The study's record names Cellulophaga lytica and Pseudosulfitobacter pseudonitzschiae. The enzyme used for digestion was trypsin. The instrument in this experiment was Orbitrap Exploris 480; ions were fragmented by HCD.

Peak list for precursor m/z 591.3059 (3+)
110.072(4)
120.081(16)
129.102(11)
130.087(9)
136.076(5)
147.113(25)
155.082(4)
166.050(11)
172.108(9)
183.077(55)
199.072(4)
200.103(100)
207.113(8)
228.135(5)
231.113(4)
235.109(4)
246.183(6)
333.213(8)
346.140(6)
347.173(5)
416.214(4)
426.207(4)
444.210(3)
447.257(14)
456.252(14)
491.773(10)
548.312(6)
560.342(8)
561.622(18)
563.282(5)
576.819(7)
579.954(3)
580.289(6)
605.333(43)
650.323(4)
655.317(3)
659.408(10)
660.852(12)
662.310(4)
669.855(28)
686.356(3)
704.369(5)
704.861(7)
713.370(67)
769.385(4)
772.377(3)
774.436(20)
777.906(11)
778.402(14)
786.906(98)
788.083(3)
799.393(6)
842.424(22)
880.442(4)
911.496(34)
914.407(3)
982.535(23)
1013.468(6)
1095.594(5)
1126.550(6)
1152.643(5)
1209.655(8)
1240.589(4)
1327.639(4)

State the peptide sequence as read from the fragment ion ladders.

A neutral mass of 1770.896 Da follows from the precursor at m/z 591.3059 with charge 3+.

y series, read from the C-terminus, starting from water plus a proton (19.018):
y1 147.113: +128.095 = K
y2 246.183: +99.070 = V
y3 333.213: +87.030 = S
y4 447.257: +114.044 = N
y5 560.342: +113.085 = L/I
y6 659.408: +99.066 = V
y7 774.436: +115.028 = D
y8 911.496: +137.060 = H
y9 982.535: +71.039 = A
y11 1152.643: +170.108 = a gap consistent with A + V, or G + L/I
y12 1209.655: +57.012 = G
Remainder from the last y ion to MH+: 562.25 = an unread stretch

b series read N-terminus first; origin at a proton (1.007):
b2 200.103: +199.096 = a gap consistent with A + Q
b3 347.173: +147.070 = F

The complement of y 1209.655 lies 216.08 from b 347.173: a gap consistent with C + L/I, or D + T, or E + S

What the steps support is [199.096 Da]F[216.08 Da]G[170.108 Da]AHDVLNSVK; they leave the rest open. Any L could be I.

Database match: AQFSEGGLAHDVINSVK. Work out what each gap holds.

199.096: AQ, 199.096 by calculation
216.08: SE, 216.075 by calculation
170.108: GL, 170.106 by calculation
Total: 1770.890 Da calculated, 1770.896 Da from the precursor.

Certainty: high
Explained peaks: 200.10 b2 | 786.91 y15^2+ | 713.37 y14^2+ | 183.08 b2-17 | 605.33 y12^2+ | 911.50 y8 | 669.86 y13^2+ | 147.11 y1 | 982.54 y9 | 842.42 y16-17^2+ | 774.44 y7 | 120.08 imm(F) | 456.25 y8^2+ | 778.40 y15-18^2+ M+1 | 447.26 y4 | 660.85 y13-18^2+ | 777.91 y15-18^2+ | 129.10 y1-18 | 659.41 y6 | 491.77 y9^2+ | 130.09 y1-17 | 172.11 a2 | 560.34 y5 | 1209.66 y12 | 333.21 y3 | 207.11 int. FS-28 | 704.86 y14-17^2+ | 576.82 y11^2+ | 246.18 y2 | 548.31 y10^2+ | 704.37 y14-18^2+ | 347.17 b3 | 228.14 int. IN | 1152.64 y11 | 235.11 int. FS | 110.07 imm(H)